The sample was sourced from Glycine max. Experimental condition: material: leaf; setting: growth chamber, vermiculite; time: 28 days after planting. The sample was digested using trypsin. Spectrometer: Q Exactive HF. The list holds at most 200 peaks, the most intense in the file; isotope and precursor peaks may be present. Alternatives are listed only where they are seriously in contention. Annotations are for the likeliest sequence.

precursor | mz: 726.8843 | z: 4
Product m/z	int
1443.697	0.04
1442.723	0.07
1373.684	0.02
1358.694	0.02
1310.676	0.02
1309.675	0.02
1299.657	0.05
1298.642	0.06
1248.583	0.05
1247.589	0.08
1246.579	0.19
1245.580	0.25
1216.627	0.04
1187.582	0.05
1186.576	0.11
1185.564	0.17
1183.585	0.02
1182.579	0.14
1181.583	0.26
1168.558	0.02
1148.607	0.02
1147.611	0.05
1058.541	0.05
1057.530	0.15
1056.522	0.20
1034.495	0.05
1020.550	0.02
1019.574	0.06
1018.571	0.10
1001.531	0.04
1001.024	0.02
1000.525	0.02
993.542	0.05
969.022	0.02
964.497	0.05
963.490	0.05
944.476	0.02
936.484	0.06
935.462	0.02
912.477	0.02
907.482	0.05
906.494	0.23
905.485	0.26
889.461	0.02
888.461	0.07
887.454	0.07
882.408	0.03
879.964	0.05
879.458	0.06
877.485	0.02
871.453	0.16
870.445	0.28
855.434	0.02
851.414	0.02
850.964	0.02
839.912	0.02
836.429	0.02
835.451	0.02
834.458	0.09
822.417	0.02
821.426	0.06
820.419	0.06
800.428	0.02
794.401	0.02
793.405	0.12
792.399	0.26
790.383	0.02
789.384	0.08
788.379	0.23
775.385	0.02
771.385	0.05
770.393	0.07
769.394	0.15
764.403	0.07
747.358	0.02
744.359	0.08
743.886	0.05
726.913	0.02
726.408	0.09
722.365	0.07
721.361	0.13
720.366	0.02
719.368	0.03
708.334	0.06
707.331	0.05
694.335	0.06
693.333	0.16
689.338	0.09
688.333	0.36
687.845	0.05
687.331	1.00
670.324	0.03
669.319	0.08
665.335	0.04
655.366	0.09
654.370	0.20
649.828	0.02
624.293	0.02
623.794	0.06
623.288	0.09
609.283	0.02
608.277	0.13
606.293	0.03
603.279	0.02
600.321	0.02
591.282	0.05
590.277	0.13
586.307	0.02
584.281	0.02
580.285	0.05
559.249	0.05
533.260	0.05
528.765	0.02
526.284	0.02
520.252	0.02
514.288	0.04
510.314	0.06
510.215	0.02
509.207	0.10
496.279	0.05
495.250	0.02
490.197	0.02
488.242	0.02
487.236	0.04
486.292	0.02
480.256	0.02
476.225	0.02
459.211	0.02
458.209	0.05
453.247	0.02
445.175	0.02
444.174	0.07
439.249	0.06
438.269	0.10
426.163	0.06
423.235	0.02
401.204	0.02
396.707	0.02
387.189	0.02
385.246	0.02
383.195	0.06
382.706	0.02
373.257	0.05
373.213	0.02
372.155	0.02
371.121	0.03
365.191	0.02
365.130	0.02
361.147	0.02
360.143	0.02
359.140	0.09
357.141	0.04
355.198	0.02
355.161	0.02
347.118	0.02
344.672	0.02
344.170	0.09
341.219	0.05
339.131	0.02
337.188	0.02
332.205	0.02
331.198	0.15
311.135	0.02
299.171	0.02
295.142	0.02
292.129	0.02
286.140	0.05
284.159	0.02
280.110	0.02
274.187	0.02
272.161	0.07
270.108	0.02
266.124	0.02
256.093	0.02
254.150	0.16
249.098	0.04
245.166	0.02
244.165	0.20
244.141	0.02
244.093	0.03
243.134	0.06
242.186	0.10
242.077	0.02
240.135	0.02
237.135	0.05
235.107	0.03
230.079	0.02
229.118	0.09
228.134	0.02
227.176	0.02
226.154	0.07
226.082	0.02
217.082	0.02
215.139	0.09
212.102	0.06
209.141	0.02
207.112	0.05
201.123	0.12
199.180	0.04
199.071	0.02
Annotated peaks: 199.180 [internal LL-CO], 201.123 [internal VT], 209.141 [internal HV-CO], 212.102 [internal PN], 215.139 [internal TL], 226.082 [internal NE-H2O], 226.154 [y2-H2O], 227.176 [internal LL], 228.134 [internal LN], 237.135 [internal HV], 242.186 [internal LK], 243.134 [internal LE], 244.093 [internal NE], 244.165 [y2], 245.166 [y2+i], 254.150 [internal GTL-H2O], 266.124 [internal QH], 272.161 [internal GTL], 299.171 [b3], 331.198 [y3], 344.170 [y7^2], 344.672 [y7^2+i], 347.118 [internal GSDS], 355.198 [internal VTPG], 357.141 [internal PGSD], 359.140 [internal PNM(ox)], 360.143 [internal PNM(ox)+i], 365.191 [internal QHV], 385.246 [internal GTLL], 396.707 [b7^2], 401.204 [internal LEGT], 444.174 [internal PGSDS], 445.175 [internal PGSDS+i], 453.247 [b8^2], 458.209 [internal PNM(ox)V], 459.211 [internal PNM(ox)V+i], 487.236 [internal KPNM(ox)], 488.242 [internal KPNM(ox)+i], 509.207 [internal NEQH], 510.215 [internal NEQH+i], 533.260 [y5], 590.277 [y6], 591.282 [y6+i], 623.288 [y12^2], 623.794 [y12^2+i], 624.293 [y12^2+2i], 665.335 [a6], 669.319 [y7-H2O], 670.324 [y7-H2O+i], 687.331 [y7], 688.333 [y7+i], 689.338 [y7+2i], 693.333 [b6], 694.335 [b6+i], 743.886 [y14^2], 764.403 [a7], 788.379 [y8], 789.384 [y8+i], 790.383 [y8+2i], 792.399 [b7], 793.405 [b7+i], 794.401 [b7+2i], 800.428 [y15^2], 870.445 [y17-H2O^2], 877.485 [a8], 879.458 [y17^2], 879.964 [y17^2+i], 887.454 [y9], 888.461 [b8-NH3], 889.461 [b8-NH3+i], 905.485 [b8], 906.494 [b8+i], 907.482 [y25^3], 935.462 [y18-NH3^2], 1000.525 [y19^2], 1001.024 [y19^2+i], 1001.531 [b9-NH3], 1018.571 [b9], 1019.574 [b9+i], 1034.495 [y10], 1147.611 [b10], 1148.607 [b10+i], 1181.583 [y12-CH4SO], 1182.579 [y12-CH4SO+i], 1183.585 [y12-CH4SO+2i], 1245.580 [y12], 1246.579 [y12+i], 1247.589 [y12+2i], 1248.583 [y12+3i], 1309.675 [y13-CH4SO], 1310.676 [y13-CH4SO+i], 1373.684 [y13]
Top hit: ALNEQHVLLEGTLLKPNM(ox)VTPGSDSPK
Certainty: 0.99
Mods: oxidation on M18; Elemental formula: C126H210N34O42S; Explained intensity: 61%; Backbone bonds with an ion: 19 of 26; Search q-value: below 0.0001; Observed mass: 2903.508 Da; Residues whose order the peaks leave open: A1-L2, E4-H6, G11-T12, P16-N17, S23-D24, P26-K27
Probably mixed in: LDGSESFGSIEWTDGSHVVR, charge 3, m/z 726.68; its peaks: 229.118 [b2], 274.187 [y2], 286.140 [b3], 373.257 [y3], 510.314 [y4], 654.370 [y6], 769.394 [y7], 1056.522 [y9], 1185.564 [y10], 1298.642 [y11]